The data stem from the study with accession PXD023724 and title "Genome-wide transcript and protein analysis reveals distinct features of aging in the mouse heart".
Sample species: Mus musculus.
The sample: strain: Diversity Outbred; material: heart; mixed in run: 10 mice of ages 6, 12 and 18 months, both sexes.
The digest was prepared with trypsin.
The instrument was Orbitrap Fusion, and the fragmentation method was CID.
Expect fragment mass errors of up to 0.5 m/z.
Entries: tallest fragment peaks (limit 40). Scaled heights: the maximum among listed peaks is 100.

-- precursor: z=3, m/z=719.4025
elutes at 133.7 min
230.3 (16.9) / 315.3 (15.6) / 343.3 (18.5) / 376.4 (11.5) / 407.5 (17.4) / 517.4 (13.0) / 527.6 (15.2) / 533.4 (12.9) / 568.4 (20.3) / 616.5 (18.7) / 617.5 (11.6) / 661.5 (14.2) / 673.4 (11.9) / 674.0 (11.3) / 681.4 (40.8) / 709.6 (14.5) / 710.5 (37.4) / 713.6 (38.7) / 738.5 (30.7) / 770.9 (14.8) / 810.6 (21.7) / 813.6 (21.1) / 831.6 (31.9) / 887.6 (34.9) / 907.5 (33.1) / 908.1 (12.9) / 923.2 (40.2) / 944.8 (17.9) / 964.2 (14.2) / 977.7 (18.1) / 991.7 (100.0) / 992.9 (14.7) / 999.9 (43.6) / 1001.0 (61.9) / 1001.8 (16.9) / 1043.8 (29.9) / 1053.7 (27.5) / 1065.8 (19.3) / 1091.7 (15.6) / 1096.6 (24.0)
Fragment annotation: none
Best candidate: unknown
Measured neutral mass: 2155.186 Da